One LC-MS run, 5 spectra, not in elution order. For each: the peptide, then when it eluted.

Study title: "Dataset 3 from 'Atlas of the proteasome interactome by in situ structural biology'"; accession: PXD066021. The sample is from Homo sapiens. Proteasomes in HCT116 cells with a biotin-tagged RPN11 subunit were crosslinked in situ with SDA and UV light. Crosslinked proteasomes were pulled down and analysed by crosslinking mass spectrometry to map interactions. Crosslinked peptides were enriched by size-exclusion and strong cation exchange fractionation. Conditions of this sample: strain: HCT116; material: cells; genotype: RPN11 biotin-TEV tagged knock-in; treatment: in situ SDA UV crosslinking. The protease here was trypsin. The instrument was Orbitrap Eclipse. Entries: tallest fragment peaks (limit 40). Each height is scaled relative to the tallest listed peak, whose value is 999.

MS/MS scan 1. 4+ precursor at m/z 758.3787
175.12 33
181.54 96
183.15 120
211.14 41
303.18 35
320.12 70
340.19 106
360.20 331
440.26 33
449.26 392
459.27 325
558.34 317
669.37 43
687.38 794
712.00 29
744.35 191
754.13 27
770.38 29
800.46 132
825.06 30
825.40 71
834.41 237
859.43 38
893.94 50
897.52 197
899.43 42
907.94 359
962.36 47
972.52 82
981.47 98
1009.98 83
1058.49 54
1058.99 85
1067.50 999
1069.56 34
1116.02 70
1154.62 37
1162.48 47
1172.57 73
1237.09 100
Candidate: SSLFSHSLISIHDNEFFGDPIEVVGQR, probability 99%
Fragment assignments: 175.12 [y1 +R] | 303.18 [y2 +Q] | 360.20 [y3 +G] | 459.27 [y4 +V] | 558.34 [y5 +V] | 687.38 [y6 +E] | 800.46 [y7 +I] | 897.52 [y8 +P] | 449.26 [y8^2] | 1069.56 [y10 +GD] | 859.43 [b8] | 972.52 [b9 +I] | 834.41 [b15^2] | 907.94 [b16^2 +F] | 981.47 [b17^2 +F] | 1009.98 [b18^2 +G] | 1067.50 [b19^2 +D] | 712.00 [b19^3] | 1116.02 [b20^2 +P] | 744.35 [b20^3] | 1172.57 [b21^2 +I] | 1237.09 [b22^2 +E] | 825.06 [b22^3] | 669.37 [y6-H2O] | 440.26 [y8-H2O^2] | 1154.62 [b11-H2O] | 825.40 [b15-H2O^2] | 899.43 [b16-NH3^2] | 1058.49 [b19-H2O^2] | 1058.99 [b19-NH3^2] | 754.13 [precursor-NH3^4] | 183.15 [int(PI-CO)] | 211.14 [int(PI)] | 320.12 [int(FGD)] | 340.19 [int(PIE)]
Eluted at 72.4 min

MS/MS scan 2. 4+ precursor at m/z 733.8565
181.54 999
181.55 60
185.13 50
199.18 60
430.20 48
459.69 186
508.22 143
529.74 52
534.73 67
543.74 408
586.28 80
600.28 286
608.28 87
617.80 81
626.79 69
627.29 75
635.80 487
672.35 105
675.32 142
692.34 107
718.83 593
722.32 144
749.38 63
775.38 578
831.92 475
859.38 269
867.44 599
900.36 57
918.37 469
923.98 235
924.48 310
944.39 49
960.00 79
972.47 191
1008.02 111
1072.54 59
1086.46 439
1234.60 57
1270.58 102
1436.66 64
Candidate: SGVRNEC(+57.02)DPALALLSDYVLHNSNTMR, probability 99%
Fragment assignments: 608.28 [y5] | 722.32 [y6 +N] | 859.38 [y7 +H] | 430.20 [y7^2] | 972.47 [y8 +L] | 1234.60 [y10 +YV] | 617.80 [y10^2] | 675.32 [y11^2 +D] | 1436.66 [y12 +S] | 718.83 [y12^2] | 775.38 [y13^2 +L] | 831.92 [y14^2 +L] | 867.44 [y15^2 +A] | 923.98 [y16^2 +L] | 1008.02 [y18^2 +PA] | 672.35 [y18^3] | 918.37 [b8] | 459.69 [b8^2] | 508.22 [b9^2 +P] | 1086.46 [b10 +A] | 543.74 [b10^2] | 600.28 [b11^2 +L] | 1270.58 [b12 +A] | 635.80 [b12^2] | 692.34 [b13^2 +L] | 900.36 [b8-H2O] | 534.73 [b10-H2O^2] | 626.79 [b12-H2O^2] | 627.29 [b12-NH3^2] | 185.13 [int(AL)] | 924.48 [y16^2 isotope]
Eluted at 69.7 min

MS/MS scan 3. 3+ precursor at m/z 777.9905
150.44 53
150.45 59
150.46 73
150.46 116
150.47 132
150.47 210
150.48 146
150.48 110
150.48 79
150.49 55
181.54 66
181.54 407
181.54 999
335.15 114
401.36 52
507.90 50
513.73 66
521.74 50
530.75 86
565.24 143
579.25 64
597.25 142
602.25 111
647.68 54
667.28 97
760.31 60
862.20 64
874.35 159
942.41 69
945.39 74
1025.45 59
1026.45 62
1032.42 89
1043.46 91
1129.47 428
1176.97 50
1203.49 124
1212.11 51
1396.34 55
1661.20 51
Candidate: DM(+15.99)GPHIFQTC(+57.02)PSANYFDC(+57.02)R, probability 90%
Fragment assignments: 335.15 [y2 +C(+57.02)R] | 597.25 [y4 +FD] | 760.31 [y5 +Y] | 874.35 [y6 +N] | 945.39 [y7 +A] | 1032.42 [y8 +S] | 1129.47 [y9 +P] | 565.24 [y9^2] | 667.28 [b6] | 942.41 [b8 +FQ] | 1043.46 [b9 +T] | 1203.49 [b10 +C(+57.02)] | 602.25 [b10^2] | 1025.45 [b9-H2O] | 1026.45 [b9-H2O isotope]
Eluted at 50.8 min

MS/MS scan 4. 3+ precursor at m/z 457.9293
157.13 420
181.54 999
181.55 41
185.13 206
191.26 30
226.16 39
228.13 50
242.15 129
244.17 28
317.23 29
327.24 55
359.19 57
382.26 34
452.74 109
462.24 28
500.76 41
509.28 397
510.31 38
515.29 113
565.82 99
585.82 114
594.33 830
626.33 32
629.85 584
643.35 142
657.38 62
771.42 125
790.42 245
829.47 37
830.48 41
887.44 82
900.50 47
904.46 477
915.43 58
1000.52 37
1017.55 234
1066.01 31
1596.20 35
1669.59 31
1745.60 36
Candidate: LAGIINFQRPKD, probability 99%
Fragment assignments: 359.19 [y3 +PKD] | 515.29 [y4 +R] | 643.35 [y5 +Q] | 790.42 [y6 +F] | 904.46 [y7 +N] | 452.74 [y7^2] | 1017.55 [y8 +I] | 509.28 [y8^2] | 565.82 [y9^2 +I] | 594.33 [y10^2 +G] | 629.85 [y11^2 +A] | 185.13 [b2 +LA] | 242.15 [b3 +G] | 626.33 [y5-NH3] | 887.44 [y7-NH3] | 1000.52 [y8-NH3] | 500.76 [y8-NH3^2] | 585.82 [y10-NH3^2] | 157.13 [a2] | 226.16 [int(PK)] | 228.13 [int(IN)] | 382.26 [int(RPK)] | 510.31 [int(QRPK)]
Eluted at 33.2 min

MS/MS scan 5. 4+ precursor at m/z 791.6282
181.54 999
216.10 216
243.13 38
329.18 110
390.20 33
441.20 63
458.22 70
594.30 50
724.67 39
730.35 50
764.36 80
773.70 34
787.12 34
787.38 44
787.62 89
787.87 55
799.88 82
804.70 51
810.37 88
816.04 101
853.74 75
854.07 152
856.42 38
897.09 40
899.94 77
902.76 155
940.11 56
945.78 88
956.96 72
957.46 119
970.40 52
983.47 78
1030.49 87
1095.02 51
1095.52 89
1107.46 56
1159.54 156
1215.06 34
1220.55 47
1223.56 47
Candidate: TNLEFLQEQ(+0.98)FNSIAAHVLHC(+57.02)TDSGFGAR, probability 95%
Fragment assignments: 594.30 [y6] | 810.37 [y8 +TD] | 970.40 [y9 +C(+57.02)] | 1107.46 [y10 +H] | 1220.55 [y11 +L] | 764.36 [y14^2 +AHV] | 799.88 [y15^2 +A] | 856.42 [y16^2 +I] | 899.94 [y17^2 +S] | 956.96 [y18^2 +N] | 1030.49 [y19^2 +F] | 1095.02 [y20^2 +Q(+0.98)] | 730.35 [y20^3] | 1159.54 [y21^2 +E] | 1223.56 [y22^2 +Q] | 816.04 [y22^3] | 853.74 [y23^3 +L] | 902.76 [y24^3 +F] | 945.78 [y25^3 +E] | 983.47 [y26^3 +L] | 216.10 [b2 +TN] | 329.18 [b3 +L] | 458.22 [b4 +E] | 1215.06 [y22-NH3^2] | 441.20 [b4-NH3] | 787.12 [precursor-H2O^4] | 787.38 [precursor-NH3^4] | 243.13 [int(LE)] | 390.20 [int(LEF)] | 787.62 [precursor-NH3^4 isotope] | 787.87 [precursor-NH3^4 2nd isotope] | 854.07 [y23^3 isotope] | 957.46 [y18^2 isotope] | 1095.52 [y20^2 isotope]
Eluted at 94.2 min